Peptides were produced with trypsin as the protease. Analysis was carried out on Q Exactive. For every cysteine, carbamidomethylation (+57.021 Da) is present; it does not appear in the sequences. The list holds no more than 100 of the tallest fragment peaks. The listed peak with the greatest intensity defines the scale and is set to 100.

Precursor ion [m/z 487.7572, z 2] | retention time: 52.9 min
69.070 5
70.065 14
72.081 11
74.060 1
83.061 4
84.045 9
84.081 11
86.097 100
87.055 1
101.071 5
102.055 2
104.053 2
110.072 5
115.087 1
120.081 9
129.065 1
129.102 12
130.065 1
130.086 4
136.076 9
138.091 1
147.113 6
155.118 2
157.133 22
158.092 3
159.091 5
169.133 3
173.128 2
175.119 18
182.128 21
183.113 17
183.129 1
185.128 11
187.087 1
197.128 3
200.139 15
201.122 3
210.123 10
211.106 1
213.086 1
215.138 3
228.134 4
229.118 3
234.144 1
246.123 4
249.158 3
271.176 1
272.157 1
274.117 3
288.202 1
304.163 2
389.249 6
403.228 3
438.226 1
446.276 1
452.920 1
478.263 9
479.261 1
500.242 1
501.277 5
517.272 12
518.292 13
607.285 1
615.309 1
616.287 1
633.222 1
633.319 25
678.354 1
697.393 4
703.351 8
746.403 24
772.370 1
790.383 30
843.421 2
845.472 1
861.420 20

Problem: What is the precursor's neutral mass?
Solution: From (m/z − 1.00728) × 2 we get 973.500 Da.

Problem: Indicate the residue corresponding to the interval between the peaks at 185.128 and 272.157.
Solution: With a residue mass of 87.032, serine (S) matches the gap of 87.029.

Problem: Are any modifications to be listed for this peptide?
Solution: The answer is no.

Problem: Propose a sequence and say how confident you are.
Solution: IASWNVER (99%)

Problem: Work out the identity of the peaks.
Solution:
  72.081 V immonium
  84.045 E-H2O immonium
  86.097 L/I immonium
  87.055 N immonium
  102.055 E immonium
  157.133 a2
  158.092 y1-NH3
  159.091 W immonium
  175.119 y1
  185.128 b2
  201.122 int VE-CO
  211.106 int VE-H2O
  229.118 int VE
  246.123 int SW-CO
  272.157 b3
  274.117 int SW
  304.163 y2
  403.228 y3
  500.242 y4-NH3
  517.272 y4
  703.351 y5
  772.370 y6-H2O
  790.383 y6
  861.420 y7
Another precursor seems to contribute: QVIDETLR [z=2] - b2 228.134, y2 288.202, y3 389.249, y4 518.292, y5 633.319, y6 746.403, y7 845.472